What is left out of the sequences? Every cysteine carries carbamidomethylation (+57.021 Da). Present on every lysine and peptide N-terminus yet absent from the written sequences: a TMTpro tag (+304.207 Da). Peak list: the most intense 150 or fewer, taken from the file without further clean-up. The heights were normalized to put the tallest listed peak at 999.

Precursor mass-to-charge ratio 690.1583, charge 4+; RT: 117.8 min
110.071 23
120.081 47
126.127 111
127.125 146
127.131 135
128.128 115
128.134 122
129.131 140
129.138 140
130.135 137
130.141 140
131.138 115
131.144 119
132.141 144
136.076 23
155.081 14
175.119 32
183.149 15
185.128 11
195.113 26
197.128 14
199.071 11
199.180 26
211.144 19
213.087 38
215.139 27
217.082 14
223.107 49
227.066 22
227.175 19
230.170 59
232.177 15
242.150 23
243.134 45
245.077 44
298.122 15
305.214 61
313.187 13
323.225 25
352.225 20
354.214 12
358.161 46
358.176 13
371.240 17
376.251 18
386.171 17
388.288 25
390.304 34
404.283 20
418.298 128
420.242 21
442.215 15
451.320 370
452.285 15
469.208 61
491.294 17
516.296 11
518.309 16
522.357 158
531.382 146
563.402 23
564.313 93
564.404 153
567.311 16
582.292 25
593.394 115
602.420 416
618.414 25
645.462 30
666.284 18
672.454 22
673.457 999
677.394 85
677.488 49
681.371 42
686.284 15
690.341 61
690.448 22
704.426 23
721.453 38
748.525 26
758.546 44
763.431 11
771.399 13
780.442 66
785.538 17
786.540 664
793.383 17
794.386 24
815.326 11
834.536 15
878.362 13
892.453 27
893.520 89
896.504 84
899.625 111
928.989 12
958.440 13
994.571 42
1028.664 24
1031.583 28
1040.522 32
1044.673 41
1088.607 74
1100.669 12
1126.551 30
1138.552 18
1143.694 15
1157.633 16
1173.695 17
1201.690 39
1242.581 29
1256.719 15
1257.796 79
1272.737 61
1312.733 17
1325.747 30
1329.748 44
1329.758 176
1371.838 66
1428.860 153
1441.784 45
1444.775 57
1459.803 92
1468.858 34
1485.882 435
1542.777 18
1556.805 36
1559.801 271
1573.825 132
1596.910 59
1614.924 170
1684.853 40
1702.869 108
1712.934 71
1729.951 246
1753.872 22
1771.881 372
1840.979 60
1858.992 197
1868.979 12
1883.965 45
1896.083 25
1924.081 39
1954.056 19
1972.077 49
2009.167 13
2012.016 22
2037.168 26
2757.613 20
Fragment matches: 451.320 (y1), 522.357 (y2), 593.394 (y3), 721.453 (y4), 834.536 (y5), 1044.673 (y7), 1257.796 (y9), 1371.838 (y10), 1428.860 (y11), 1485.882 (y12), 1614.924 (y13), 1729.951 (y14), 1858.992 (y15), 1972.077 (y16), 418.298 (b1), 531.382 (b2), 602.420 (b3), 673.457 (b4), 786.540 (b5), 899.625 (b6), 1028.664 (b7), 1143.694 (b8), 1272.737 (b9), 1329.758 (b10), 1924.081 (b16), 2037.168 (b17), 704.426 (y4-NH3), 1468.858 (y12-NH3), 1596.910 (y13-H2O), 1712.934 (y14-NH3), 1840.979 (y15-H2O), 1954.056 (y16-H2O), 390.304 (a1), 645.462 (a4), 758.546 (a5), 1896.083 (a16), 2009.167 (a17), 2757.613 (parent), 183.149 (internal PL-CO), 185.128 (internal LA), 199.180 (internal LL-CO), 211.144 (internal PL), 215.139 (internal LE-CO), 217.082 (internal ED-CO), 227.066 (internal ED-H2O), 227.175 (internal LL), 242.150 (internal LQ), 243.134 (internal LE), 245.077 (internal ED), 313.187 (internal LQA), 358.161 (internal LED), 452.285 (internal PLLQ), 305.214 (cleaved tag), 126.127 (tag reporter), 127.125 (tag reporter), 127.131 (tag reporter), 128.128 (tag reporter), 128.134 (tag reporter), 129.131 (tag reporter), 129.138 (tag reporter), 130.135 (tag reporter), 130.141 (tag reporter), 131.138 (tag reporter), 131.144 (tag reporter), 132.141 (tag reporter)
Peptide candidates: {"LLAALLEDEGGNGRPLLQAAK": "99%"}
Elemental formula: C110[13C]14H211N29[15N]4O36
Matched intensity: 68%
Protein's organism: Mus musculus
Measured neutral mass: 2756.604 Da
Residues the ladder does not order: G13-R14, P15-L16
Another precursor seems to contribute: DFLTLHGLQDDPDLQALLK (4+), giving 564.404 (y2), 567.311 (b2), 677.488 (y3), 748.525 (y4), 1031.583 (b6), 1088.607 (b7), 1201.690 (b8), 1329.748 (b9), 1444.775 (b10), 1559.801 (b11), 1771.881 (b13)

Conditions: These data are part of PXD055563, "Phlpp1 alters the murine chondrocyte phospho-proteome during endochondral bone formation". In terms of species, the sample is from Mus musculus. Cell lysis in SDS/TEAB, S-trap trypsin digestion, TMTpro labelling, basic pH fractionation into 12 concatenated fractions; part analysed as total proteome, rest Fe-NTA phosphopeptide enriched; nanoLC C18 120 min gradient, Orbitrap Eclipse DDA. Protein cleavage by trypsin.